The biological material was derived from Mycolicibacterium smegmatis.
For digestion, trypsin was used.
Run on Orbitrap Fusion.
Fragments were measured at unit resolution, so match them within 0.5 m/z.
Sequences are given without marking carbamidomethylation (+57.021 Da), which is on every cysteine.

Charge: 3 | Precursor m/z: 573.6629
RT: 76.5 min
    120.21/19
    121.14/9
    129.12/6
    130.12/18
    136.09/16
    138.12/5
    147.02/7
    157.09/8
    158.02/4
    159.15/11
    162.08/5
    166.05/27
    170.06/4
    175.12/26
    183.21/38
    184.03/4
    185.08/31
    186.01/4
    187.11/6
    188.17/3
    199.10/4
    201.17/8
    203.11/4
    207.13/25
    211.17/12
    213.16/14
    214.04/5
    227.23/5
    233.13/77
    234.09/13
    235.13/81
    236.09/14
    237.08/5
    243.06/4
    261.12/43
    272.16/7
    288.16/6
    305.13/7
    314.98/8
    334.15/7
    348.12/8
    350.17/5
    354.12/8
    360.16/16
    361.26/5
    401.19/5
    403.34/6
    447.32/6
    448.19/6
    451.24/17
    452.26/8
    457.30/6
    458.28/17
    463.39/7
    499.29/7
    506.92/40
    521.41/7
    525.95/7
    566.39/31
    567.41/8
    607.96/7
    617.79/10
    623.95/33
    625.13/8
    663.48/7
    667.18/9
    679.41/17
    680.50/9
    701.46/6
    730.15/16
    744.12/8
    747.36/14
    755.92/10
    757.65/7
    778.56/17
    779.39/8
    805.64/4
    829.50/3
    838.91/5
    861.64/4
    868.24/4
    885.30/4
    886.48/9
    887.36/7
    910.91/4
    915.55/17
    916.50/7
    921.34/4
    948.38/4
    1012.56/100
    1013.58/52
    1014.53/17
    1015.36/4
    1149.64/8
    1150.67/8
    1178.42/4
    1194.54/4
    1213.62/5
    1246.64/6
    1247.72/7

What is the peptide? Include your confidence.
FLVLPHPHVLDLYR, probability 0.99

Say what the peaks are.
136.09 is imm(Y) | 157.09 is y1-H2O | 175.12 is y1 | 233.13 is a2 | 261.12 is b2 | 360.16 is b3 | 361.26 is b3 iso1 | 451.24 is y3 | 458.28 is y7 2+ | 506.92 is y8 2+ | 566.39 is y4 | 567.41 is y4 iso1 | 623.95 is y10 2+ | 679.41 is y5 | 730.15 is y12 2+ | 778.56 is y6 | 779.39 is y6 iso1 | 915.55 is y7 | 916.50 is y7 iso1 | 1012.56 is y8 | 1013.58 is y8 iso1 | 1149.64 is y9 | 1246.64 is y10

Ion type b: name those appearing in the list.
b2 and b3.

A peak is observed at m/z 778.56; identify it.
m/z 778.56 represents y6, namely the last 6 residues (VLDLYR), charge 1+.

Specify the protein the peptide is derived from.
Short-chain dehydrogenase/reductase SDR (MSMEI_1718, I7F9D7), residues 230 to 243.

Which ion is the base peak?
The ion observed at m/z 1012.56 is y8. It represents the last 8 residues (PHVLDLYR), charge 1+.